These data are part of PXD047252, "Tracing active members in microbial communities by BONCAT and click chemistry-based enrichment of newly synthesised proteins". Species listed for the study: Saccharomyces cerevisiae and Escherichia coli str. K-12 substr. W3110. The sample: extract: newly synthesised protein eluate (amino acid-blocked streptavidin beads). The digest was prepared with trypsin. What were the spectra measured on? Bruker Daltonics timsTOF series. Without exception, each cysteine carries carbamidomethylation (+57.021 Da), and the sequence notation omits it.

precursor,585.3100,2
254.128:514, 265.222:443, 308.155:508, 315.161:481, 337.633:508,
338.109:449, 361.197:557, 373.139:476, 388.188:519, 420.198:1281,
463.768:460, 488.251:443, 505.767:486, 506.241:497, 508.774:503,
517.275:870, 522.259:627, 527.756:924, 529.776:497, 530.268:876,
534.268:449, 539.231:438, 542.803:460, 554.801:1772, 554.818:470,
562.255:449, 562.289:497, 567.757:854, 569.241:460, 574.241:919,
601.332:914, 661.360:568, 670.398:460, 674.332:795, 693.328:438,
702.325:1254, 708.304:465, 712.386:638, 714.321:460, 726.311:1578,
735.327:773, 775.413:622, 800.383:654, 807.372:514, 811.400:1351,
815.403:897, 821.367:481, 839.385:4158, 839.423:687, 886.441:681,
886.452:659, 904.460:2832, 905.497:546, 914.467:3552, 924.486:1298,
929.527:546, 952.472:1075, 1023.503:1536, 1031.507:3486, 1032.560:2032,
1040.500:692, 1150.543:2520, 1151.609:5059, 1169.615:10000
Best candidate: HKESDELIAK (99%)
Modifications: none
Calculated monoisotopic mass: 1168.6088 Da
Precursor mass error: -2.9 ppm
Explained intensity: 37%
Protein: Triosephosphate isomerase (tpiA, P0A860)
Stretches of unproven order: S4-E6
Matched peaks: 775.413 = y7, 904.460 = y8, 1032.560 = y9, 726.311 = b6, 839.385 = b7, 420.198 = b7^2, 952.472 = b8, 1023.503 = b9, 886.452 = y8-H2O, 708.304 = b6-H2O, 821.367 = b7-H2O, 1169.615 = parent